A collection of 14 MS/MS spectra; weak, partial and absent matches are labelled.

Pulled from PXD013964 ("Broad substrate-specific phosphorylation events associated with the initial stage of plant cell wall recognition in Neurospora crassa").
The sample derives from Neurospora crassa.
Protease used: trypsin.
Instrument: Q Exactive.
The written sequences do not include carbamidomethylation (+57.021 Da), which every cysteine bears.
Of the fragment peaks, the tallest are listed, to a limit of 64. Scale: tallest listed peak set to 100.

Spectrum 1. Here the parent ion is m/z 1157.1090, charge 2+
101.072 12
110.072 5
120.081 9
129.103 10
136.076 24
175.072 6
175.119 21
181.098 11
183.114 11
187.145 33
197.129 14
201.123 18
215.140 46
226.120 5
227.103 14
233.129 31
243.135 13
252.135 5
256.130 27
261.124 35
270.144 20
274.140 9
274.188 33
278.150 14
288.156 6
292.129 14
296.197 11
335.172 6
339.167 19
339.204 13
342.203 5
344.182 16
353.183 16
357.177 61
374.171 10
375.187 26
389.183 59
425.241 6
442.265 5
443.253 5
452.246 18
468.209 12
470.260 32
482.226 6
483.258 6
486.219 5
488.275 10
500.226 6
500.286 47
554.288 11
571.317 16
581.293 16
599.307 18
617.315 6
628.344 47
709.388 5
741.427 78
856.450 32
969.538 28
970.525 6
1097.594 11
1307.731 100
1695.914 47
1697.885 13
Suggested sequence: SSVTLEPYQPLQLDIGAPEVR as its M+1 isotope
Certainty: 99%
Runners-up: none in contention
Theoretical neutral mass: 2311.2060 Da; Taxon: Neurospora crassa
Peak identities: 101.072 imm Q, 136.076 imm Y, 175.072 b2, 175.119 y1, 183.114 internal VT-H2O, 187.145 internal TL-CO, 197.129 internal TL-H2O, 201.123 internal VT, 215.140 internal TL, 226.120 internal QP, 227.103 internal EP, 233.129 internal PY-CO, 243.135 internal LE, 256.130 b3-H2O, 261.124 internal PY, 270.144 internal SVT-H2O, 274.140 b3, 274.188 y2, 288.156 internal SVT, 292.129 internal YQ, 339.204 internal QPL, 342.203 internal LDI, 344.182 internal TLE, 357.177 b4-H2O, 375.187 b4, 389.183 internal PYQ, 443.253 internal VTLE, 470.260 b5-H2O, 483.258 y4-NH3, 488.275 b5, 500.286 y4, 554.288 y5-NH3, 571.317 y5, 599.307 b6-H2O, 617.315 b6, 628.344 y6, 709.388 y13-H2O++, 741.427 y7, 856.450 y8, 969.538 y9, 1097.594 y10, 1307.731 y12, 1695.914 y15

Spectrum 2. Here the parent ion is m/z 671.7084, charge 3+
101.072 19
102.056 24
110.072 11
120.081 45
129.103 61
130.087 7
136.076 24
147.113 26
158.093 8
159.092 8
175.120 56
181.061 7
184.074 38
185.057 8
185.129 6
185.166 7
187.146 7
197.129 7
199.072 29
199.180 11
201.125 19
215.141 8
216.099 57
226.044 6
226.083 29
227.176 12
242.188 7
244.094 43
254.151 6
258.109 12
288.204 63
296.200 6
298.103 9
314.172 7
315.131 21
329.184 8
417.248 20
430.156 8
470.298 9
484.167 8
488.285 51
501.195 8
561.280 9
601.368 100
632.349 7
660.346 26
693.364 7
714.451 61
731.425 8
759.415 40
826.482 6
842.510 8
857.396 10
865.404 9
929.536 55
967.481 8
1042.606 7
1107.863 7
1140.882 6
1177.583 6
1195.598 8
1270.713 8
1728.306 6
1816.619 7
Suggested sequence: NEADAIKDLLSQIIAELR as its M+1 isotope
Certainty: 99%
Runners-up: none in contention
Theoretical neutral mass: 2011.0950 Da; Taxon: Neurospora crassa
Peak identities: 101.072 imm Q, 102.056 imm E, 158.093 y1-NH3, 175.120 y1, 185.129 internal AI, 199.180 internal LL-CO, 201.125 internal LS, 216.099 a2, 226.083 b2-H2O, 227.176 internal LL, 242.188 internal IK, 244.094 b2, 258.109 internal ADA, 288.204 y2, 298.103 b3-NH3, 314.172 internal IAE, 315.131 b3, 329.184 internal LSQ, 417.248 y3, 430.156 b4, 470.298 internal IKDL, 484.167 b5-NH3, 488.285 y4, 501.195 b5, 601.368 y5, 714.451 y6, 842.510 y7, 857.396 b8, 929.536 y8

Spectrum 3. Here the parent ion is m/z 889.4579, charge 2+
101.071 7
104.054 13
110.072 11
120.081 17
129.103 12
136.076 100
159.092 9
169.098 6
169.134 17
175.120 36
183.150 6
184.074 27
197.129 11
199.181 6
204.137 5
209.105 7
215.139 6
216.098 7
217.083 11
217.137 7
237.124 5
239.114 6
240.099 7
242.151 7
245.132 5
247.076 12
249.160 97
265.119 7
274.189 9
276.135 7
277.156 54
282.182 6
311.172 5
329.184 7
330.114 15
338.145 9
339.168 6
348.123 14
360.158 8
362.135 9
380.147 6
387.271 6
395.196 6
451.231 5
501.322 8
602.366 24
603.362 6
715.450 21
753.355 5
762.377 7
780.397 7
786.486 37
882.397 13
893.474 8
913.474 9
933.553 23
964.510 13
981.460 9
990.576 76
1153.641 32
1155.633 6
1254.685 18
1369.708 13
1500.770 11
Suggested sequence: YLMDTYGFAITNIVR as its M+1 isotope
Certainty: 99%
Runners-up: none in contention
Theoretical neutral mass: 1775.8916 Da; Taxon: Neurospora crassa
Peak identities: 104.054 imm M, 120.081 imm F, 136.076 imm Y, 175.120 y1, 197.129 internal IT-H2O, 215.139 internal IT, 216.098 internal TN, 217.083 internal DT, 217.137 internal LM-CO, 237.124 internal TY-CO, 245.132 internal LM, 247.076 internal MD, 249.160 a2, 265.119 internal TY, 274.189 y2, 276.135 internal GFA, 277.156 b2, 311.172 internal ITN-H2O, 329.184 internal ITN, 330.114 internal MDT-H2O, 348.123 internal MDT, 360.158 internal LMD, 362.135 internal DTY-H2O, 380.147 internal DTY, 387.271 y3, 501.322 y4, 602.366 y5, 715.450 y6, 786.486 y7, 933.553 y8, 990.576 y9, 1153.641 y10, 1254.685 y11, 1369.708 y12, 1500.770 y13

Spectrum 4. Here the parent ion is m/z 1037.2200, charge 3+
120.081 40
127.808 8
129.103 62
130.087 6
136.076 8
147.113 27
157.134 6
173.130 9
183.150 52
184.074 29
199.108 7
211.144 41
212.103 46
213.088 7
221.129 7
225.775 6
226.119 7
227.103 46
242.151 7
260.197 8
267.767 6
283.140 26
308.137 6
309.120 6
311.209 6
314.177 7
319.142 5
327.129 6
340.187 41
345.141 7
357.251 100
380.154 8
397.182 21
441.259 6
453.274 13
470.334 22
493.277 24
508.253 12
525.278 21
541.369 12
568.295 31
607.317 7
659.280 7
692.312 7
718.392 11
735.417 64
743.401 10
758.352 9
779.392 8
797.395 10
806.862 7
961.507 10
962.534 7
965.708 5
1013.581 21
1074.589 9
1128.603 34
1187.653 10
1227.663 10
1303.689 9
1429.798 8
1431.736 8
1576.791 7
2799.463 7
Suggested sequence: KNPNAPIPELLDQ[Deamidated]TFTTVDTELEALPLK as its M+1 isotope
Certainty: 45%
Runners-up: KNPNAPIPELLDQTFTTVDTELEALPLK as its M+2 isotope [40%]
Taxon: Neurospora crassa
Peak identities, assuming the first: 120.081 imm F, 129.103 y1-H2O, 130.087 y1-NH3, 147.113 y1, 226.119 b2-NH3, 260.197 y2, 283.140 internal PNA, 340.187 internal IPE, 357.251 y3, 397.182 internal NPNA, 470.334 y4, 493.277 internal PNAPI, 508.253 b5-NH3, 525.278 b5, 541.369 y5, 568.295 internal PELLD, 718.392 b7-NH3, 735.417 b7, 961.507 b9, 1013.581 y9, 1074.589 b10, 1128.603 y10, 1227.663 y11, 1429.798 y13, 1431.736 b13

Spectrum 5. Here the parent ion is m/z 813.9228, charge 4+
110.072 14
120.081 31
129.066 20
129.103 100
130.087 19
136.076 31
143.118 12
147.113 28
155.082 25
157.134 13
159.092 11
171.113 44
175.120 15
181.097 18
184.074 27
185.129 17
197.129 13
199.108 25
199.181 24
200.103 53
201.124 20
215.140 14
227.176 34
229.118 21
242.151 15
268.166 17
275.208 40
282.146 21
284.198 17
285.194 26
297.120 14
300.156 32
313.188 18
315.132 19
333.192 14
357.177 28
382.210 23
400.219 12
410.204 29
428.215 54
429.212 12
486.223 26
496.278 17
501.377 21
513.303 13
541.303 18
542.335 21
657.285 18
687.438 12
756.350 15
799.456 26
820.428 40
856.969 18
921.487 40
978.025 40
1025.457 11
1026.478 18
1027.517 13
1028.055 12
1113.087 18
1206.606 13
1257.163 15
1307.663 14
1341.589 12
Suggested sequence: AGALDLPTTADGN[Deamidated]VIEDGRTPEQIEADLIKK as its M+1 isotope
Certainty: 60%
Runners-up: AGALDLPTTADGNVIEDGRTPEQIEADLIKK as its M+2 isotope [30%]
Taxon: Neurospora crassa
Peak identities, assuming the first: 129.066 b2, 129.103 y1-H2O, 130.087 y1-NH3, 147.113 y1, 200.103 b3, 242.151 internal GAL, 275.208 y2, 285.194 a4, 300.156 internal ALD, 313.188 b4, 357.177 internal GALD, 400.219 a5, 410.204 b5-H2O, 428.215 b5, 486.223 internal PTTAD, 501.377 y4, 513.303 a6, 541.303 b6, 687.438 y6, 799.456 y14++, 856.969 y15++, 921.487 y16++, 978.025 y17++, 1206.606 y22++, 1307.663 y24++

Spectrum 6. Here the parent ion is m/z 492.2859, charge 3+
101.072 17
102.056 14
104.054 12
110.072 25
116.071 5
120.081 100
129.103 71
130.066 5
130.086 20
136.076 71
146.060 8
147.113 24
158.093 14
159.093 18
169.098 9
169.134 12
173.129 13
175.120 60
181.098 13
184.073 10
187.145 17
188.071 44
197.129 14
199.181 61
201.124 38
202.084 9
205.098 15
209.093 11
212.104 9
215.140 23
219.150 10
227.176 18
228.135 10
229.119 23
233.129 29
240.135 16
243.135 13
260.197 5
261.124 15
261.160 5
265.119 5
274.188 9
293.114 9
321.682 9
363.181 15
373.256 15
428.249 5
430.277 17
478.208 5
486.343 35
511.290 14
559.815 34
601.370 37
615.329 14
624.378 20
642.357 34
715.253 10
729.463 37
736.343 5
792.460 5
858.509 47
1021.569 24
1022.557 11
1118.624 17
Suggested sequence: ILEPYEKDLVVR as its M+1 isotope
Certainty: 99%
Runners-up: none in contention
Theoretical neutral mass: 1472.8239 Da; Taxon: Neurospora crassa
Peak identities: 102.056 imm E, 136.076 imm Y, 158.093 y1-NH3, 175.120 y1, 199.181 a2, 227.176 b2, 274.188 y2, 373.256 y3, 486.343 y4, 511.290 y8++, 559.815 y9++, 601.370 y5, 615.329 y10-H2O++, 729.463 y6, 858.509 y7, 1021.569 y8, 1118.624 y9

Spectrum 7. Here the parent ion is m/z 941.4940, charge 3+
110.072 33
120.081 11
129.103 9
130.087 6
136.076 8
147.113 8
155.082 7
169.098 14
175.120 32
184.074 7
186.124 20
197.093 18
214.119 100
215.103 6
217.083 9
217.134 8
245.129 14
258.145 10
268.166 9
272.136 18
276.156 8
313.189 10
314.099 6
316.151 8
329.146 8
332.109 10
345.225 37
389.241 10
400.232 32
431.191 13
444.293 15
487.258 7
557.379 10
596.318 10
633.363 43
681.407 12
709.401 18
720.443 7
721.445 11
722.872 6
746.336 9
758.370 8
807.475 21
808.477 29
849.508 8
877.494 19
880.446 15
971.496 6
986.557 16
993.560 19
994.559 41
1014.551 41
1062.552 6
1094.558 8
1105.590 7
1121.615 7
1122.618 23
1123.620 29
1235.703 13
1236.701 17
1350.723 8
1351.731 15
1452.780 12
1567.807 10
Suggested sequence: RDPVQIPAHPGFESLDLSIDPFLEK as its M+2 isotope
Certainty: 90%
Runners-up: none in contention
Theoretical neutral mass: 2819.4494 Da; Taxon: Neurospora crassa
Peak identities: 110.072 imm H, 120.081 imm F, 129.103 y1-H2O, 130.087 y1-NH3, 147.113 y1, 258.145 y2-H2O, 272.136 b2, 276.156 y2, 316.151 internal SLD, 389.241 y3, 431.191 internal PGFE, 487.258 internal PFLE, 596.318 b5, 633.363 y5, 681.407 a6, 709.401 b6, 722.872 b13++, 877.494 b8, 880.446 b16++, 971.496 b18-H2O++, 986.557 a9, 1014.551 b9, 1094.558 b20++

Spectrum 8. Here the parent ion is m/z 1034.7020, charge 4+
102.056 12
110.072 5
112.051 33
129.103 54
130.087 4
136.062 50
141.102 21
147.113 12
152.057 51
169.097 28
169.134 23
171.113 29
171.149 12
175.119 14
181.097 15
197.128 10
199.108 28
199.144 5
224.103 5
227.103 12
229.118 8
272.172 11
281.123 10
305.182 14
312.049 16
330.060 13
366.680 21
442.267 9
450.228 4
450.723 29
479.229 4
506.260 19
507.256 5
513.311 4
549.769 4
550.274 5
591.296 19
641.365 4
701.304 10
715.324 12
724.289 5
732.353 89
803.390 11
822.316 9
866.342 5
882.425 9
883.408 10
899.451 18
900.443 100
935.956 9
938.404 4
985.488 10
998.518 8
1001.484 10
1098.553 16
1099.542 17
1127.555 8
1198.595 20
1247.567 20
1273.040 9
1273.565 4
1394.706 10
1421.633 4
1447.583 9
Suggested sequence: VVKDAQEEVEAPVPEDS[Phospho]HNADETAGSAT[Phospho]PTPAPESNGTK as its M+1 isotope
Certainty: 35%
Runners-up: VVKDAQEEVEAPVPEDSHNADETAGS[Phospho]AT[Phospho]PTPAPESNGTK as its M+1 isotope [25%]; VVKDAQEEVEAPVPEDSHNADET[Phospho]AGSAT[Phospho]PTPAPESNGTK as its M+1 isotope [25%]
Taxon: Neurospora crassa
Peak identities, assuming the first: 102.056 imm E, 110.072 imm H, 129.103 y1-H2O, 130.087 y1-NH3, 141.102 internal AP-CO, 147.113 y1, 169.097 internal AP, 169.134 internal PV-CO, 171.113 internal PT-CO, 171.149 a2, 181.097 internal PT-H2O, 197.128 internal PV, 199.108 internal PT, 199.144 b2, 227.103 internal PE, 229.118 internal EV, 305.182 y3, 366.680 y7++, 442.267 b4, 450.228 b8++, 450.723 y9++, 506.260 y5, 549.769 y11++, 550.274 y11++ isotope, 591.296 b11-NH3++, 641.365 b6, 715.324 y7-NH3, 732.353 y7, 803.390 y8, 882.425 b8-NH3, 883.408 y9-NH3, 899.451 b8, 900.443 y9, 998.518 b9, 1001.484 y10, 1098.553 y11, 1127.555 b10, 1198.595 b11, 1394.706 b13

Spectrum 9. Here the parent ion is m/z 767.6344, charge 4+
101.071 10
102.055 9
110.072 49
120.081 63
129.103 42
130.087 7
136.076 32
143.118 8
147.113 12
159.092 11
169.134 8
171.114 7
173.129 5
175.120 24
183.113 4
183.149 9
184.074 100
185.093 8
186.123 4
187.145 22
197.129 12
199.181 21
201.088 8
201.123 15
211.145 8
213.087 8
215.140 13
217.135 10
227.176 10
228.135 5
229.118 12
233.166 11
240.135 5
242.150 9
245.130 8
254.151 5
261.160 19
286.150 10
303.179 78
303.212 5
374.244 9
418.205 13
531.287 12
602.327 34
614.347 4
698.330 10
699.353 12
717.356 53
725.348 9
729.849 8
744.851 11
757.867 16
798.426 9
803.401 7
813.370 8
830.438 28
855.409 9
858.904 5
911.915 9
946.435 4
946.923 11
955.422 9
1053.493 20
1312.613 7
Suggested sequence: FLLMHGVADDNVHMQNSLTLLDALDQR as its M+1 isotope
Certainty: 98%
Runners-up: none in contention
Theoretical neutral mass: 3065.5063 Da; Taxon: Neurospora crassa
Peak identities: 101.071 imm Q, 110.072 imm H, 120.081 imm F, 143.118 internal VA-CO, 171.114 internal VA, 173.129 internal SL-CO, 175.120 y1, 183.113 internal SL-H2O, 187.145 internal LT-CO, 197.129 internal LT-H2O, 199.181 internal LL-CO, 201.123 internal SL, 215.140 internal LT, 217.135 internal LM-CO, 227.176 internal LL, 228.135 internal GVA, 229.118 internal LD, 233.166 a2, 245.130 internal LM, 261.160 b2, 286.150 y2-NH3, 303.179 y2, 374.244 b3, 418.205 y3, 531.287 y4, 602.327 y5, 699.353 b6, 717.356 y6, 725.348 b13++, 798.426 b7, 830.438 y7, 911.915 b16++, 946.435 b17-H2O++, 946.923 b17-NH3++, 955.422 b17++, 1053.493 b19-H2O++, 1312.613 b12

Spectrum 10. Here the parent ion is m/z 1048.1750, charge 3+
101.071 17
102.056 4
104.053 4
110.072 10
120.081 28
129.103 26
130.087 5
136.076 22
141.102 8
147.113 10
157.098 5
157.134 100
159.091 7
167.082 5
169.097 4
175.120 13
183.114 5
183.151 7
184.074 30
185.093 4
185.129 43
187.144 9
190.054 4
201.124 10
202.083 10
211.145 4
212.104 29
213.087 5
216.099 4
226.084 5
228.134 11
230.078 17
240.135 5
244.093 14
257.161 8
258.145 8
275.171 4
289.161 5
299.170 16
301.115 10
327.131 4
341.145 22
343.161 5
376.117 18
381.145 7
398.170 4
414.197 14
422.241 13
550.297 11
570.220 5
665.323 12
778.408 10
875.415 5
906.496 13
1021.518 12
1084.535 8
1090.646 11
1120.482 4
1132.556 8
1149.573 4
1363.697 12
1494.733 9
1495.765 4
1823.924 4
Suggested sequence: AINDPNEGYETITDLMTLQDKIDQFQK as its M+2 isotope
Certainty: 90%
Runners-up: AINDPN[Deamidated]EGYETITDLMTLQDKIDQFQK as its M+1 isotope [10%]
Theoretical neutral mass: 3139.5020 Da; Taxon: Neurospora crassa
Peak identities, assuming the first: 101.071 imm Q, 102.056 imm E, 104.053 imm M, 120.081 imm F, 129.103 y1-H2O, 130.087 y1-NH3, 136.076 imm Y, 147.113 y1, 157.134 a2, 185.093 internal DP-CO, 185.129 b2, 202.083 internal ND-CO, 212.104 internal PN, 213.087 internal DP, 216.099 internal NE-CO, 228.134 internal IN, 230.078 internal ND, 244.093 internal NE, 257.161 y2-H2O, 258.145 y2-NH3, 275.171 y2, 299.170 b3, 301.115 internal NEG, 327.131 internal NDP, 341.145 internal PNE, 343.161 internal IND, 414.197 b4, 422.241 y3, 550.297 y4, 665.323 y5, 778.408 y6, 906.496 y7, 1021.518 y8, 1132.556 y9-NH3, 1149.573 y9, 1363.697 y11, 1494.733 y12, 1823.924 y15

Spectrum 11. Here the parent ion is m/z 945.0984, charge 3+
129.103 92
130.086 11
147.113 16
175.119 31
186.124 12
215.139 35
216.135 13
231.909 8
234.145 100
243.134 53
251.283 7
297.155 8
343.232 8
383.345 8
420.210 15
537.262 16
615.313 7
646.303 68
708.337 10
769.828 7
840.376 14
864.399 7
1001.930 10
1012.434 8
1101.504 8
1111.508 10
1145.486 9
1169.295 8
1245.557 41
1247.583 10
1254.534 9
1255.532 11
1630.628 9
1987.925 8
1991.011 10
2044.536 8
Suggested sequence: IEEGKGSEGVDEGEAVGDVGRDPEADSK as its M+2 isotope
Certainty: 90%
Runners-up: none in contention
Theoretical neutral mass: 2830.2741 Da; Taxon: Neurospora crassa
Peak identities: 129.103 y1-H2O, 130.086 y1-NH3, 147.113 y1, 186.124 internal GK, 215.139 a2, 216.135 y2-H2O, 234.145 y2, 243.134 b2, 420.210 y4, 537.262 y10++, 646.303 y6, 708.337 y14++, 1101.504 b11, 1245.557 y12

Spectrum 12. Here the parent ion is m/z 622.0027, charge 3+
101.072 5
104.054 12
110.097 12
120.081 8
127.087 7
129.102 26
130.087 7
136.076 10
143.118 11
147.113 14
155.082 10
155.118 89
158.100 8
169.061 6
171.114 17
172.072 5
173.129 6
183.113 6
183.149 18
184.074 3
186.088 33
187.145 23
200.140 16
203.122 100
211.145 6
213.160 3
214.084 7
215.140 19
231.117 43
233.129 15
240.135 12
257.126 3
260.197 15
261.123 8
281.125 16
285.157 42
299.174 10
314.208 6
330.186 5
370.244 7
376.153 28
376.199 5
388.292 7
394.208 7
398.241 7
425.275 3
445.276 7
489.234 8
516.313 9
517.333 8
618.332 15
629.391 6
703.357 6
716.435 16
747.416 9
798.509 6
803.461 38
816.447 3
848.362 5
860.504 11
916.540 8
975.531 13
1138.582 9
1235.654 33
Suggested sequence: VMVANLPYDLTEEKLK as its M+1 isotope
Certainty: 95%
Runners-up: none in contention
Theoretical neutral mass: 1861.9859 Da; Taxon: Neurospora crassa
Peak identities: 104.054 imm M, 129.102 y1-H2O, 130.087 y1-NH3, 136.076 imm Y, 147.113 y1, 203.122 a2, 231.117 b2, 260.197 y2, 285.157 internal VAN, 299.174 internal ANL, 330.186 b3, 376.153 internal PYD, 388.292 y3, 398.241 internal VANL, 489.234 internal LPYD, 517.333 y4, 618.332 y10++, 747.416 y6, 860.504 y7, 975.531 y8, 1138.582 y9, 1235.654 y10

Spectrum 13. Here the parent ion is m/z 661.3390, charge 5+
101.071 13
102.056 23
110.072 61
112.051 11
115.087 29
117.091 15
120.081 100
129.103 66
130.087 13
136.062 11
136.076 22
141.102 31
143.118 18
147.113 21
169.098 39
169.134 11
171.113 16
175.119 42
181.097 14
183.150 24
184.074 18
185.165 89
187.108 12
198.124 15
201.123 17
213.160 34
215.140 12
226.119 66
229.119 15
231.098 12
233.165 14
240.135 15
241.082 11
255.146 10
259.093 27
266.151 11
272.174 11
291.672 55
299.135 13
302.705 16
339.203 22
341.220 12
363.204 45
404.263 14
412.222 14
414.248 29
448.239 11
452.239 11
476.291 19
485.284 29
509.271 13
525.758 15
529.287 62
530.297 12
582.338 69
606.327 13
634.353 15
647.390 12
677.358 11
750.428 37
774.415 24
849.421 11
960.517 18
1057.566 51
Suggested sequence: T[Phospho]QSLPPPALPQLVAEQHM[Oxidation]PIPPTDKDTKR as its M+1 isotope
Certainty: 70%
Runners-up: TQS[Phospho]LPPPALPQLVAEQHM[Oxidation]PIPPTDKDTKR as its M+1 isotope [20%]
Taxon: Neurospora crassa
Peak identities, assuming the first: 101.071 imm Q, 102.056 imm E, 110.072 imm H, 175.119 y1, 266.151 internal PPA, 299.135 b3-H3PO4, 339.203 internal LPQ, 341.220 internal QLV, 363.204 internal PPPA, 404.263 y3, 412.222 b4-H3PO4, 476.291 internal PPPAL, 509.271 b5-H3PO4, 529.287 y9++, 606.327 b6-H3PO4, 634.353 y11++, 647.390 y5, 774.415 b8-H3PO4, 960.517 y8, 1057.566 y9

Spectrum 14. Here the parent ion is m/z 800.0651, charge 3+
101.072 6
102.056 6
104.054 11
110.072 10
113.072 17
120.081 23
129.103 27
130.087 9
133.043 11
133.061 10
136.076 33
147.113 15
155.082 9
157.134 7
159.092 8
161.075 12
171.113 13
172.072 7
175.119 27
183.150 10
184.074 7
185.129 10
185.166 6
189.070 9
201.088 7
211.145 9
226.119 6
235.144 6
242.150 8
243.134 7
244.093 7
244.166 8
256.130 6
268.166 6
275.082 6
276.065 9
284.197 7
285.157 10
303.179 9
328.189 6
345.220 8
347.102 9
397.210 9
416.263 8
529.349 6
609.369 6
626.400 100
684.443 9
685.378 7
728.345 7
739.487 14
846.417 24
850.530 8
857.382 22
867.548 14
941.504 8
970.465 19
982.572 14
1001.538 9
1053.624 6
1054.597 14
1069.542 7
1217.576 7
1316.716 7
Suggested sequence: CGGPDKIEIVDCADQLPLLQR as its M+1 isotope
Certainty: 99%
Runners-up: none in contention
Theoretical neutral mass: 2396.1828 Da; Taxon: Neurospora crassa
Peak identities: 101.072 imm Q, 102.056 imm E, 133.043 a1, 175.119 y1, 275.082 b3, 303.179 y2, 328.189 internal IVD, 347.102 internal DCA, 416.263 y3, 529.349 y4, 609.369 y5-NH3, 626.400 y5, 728.345 b7, 739.487 y6, 850.530 y7-NH3, 857.382 b8, 867.548 y7, 970.465 b9, 982.572 y8, 1053.624 y9, 1069.542 b10